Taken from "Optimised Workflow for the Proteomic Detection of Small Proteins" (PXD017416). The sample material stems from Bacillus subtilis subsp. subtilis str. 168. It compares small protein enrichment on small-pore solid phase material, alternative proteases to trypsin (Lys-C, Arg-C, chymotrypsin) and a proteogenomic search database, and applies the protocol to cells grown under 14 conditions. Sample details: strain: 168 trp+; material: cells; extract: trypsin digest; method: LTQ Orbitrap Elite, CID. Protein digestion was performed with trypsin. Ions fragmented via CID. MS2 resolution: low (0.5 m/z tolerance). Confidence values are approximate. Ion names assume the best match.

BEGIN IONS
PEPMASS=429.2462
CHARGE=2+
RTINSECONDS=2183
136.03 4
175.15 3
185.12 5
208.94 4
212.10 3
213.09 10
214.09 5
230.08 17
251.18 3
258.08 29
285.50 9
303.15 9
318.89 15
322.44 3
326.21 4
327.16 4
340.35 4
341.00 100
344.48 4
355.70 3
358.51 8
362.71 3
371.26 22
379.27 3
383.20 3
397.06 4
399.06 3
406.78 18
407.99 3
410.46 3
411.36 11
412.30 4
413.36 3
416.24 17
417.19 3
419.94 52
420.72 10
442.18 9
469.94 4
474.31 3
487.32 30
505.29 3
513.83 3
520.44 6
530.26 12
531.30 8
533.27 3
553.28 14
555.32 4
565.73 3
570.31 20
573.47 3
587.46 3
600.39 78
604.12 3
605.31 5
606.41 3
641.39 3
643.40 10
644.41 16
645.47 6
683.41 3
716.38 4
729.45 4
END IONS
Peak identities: y1 (175.15); y2 (303.15); y3 (416.24); y4 (487.32); y5 (600.39); y6 (729.45); b2 (258.08); b3 (371.26); b4 (442.18); b5 (555.32); b6 (683.41); a2 (230.08); prec-H2O++ (419.94); y3 iso1 (417.19)
Assignment: (cam)-AELALQR [85%]
Modifications: carbamidomethylation on the N-terminus; Calculated monoisotopic mass: 856.4767 Da; Mass error: +1.4 ppm; Intensity explained: 42%; Cleavages seen: 6 of 6; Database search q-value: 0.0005; Protein match: ATP synthase epsilon chain (atpC, P37812); Taxon: Bacillus subtilis; Neutral mass: 856.478 Da